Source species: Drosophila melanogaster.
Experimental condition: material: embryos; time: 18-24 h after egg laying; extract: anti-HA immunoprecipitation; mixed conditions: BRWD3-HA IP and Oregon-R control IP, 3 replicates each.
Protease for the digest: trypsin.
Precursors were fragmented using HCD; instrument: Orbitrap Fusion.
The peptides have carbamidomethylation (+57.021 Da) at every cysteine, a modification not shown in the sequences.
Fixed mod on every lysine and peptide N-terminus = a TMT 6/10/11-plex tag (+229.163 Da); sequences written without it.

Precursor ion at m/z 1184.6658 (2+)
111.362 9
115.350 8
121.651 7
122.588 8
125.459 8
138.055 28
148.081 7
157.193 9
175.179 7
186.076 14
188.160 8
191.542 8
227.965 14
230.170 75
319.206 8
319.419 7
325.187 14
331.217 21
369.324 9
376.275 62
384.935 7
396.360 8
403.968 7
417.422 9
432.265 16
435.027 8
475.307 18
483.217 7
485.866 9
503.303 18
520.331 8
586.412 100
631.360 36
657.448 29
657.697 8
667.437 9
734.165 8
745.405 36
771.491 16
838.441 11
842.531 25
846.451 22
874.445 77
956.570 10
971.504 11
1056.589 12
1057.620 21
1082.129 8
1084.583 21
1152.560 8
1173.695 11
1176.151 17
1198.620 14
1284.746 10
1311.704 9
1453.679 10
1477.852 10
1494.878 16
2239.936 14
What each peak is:
ion	m/z
y3	586.412
b6	874.445
cleaved tag	230.170
y1	376.275
b5	745.405
b4	631.360
y4	657.448
y6	842.531
a6	846.451
y8	1057.620
b8	1084.583
b1	331.217
a3	475.307
b3	503.303
prec-NH3++	1176.151
y5	771.491
b2	432.265
y12	1494.878
b9	1198.620
internal PIN	325.187
a8	1056.589
b7	971.504
y12-NH3	1477.852
y7	956.570
y10	1284.746
b10	1311.704
Call: TTAQNEPINLTNANAPIK (prob. 0.99)
PTMs: only the fixed ones; Formula: C97[13C]8H176N26[15N]2O33; Calculated monoisotopic mass: 2367.3164 Da; Explained intensity: 70%; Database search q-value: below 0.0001; Protein: Plexin A, isoform A (PlexA, Q9V491); Protein positions: 39-56; Organism: Drosophila melanogaster; Precursor neutral mass: 2367.317 Da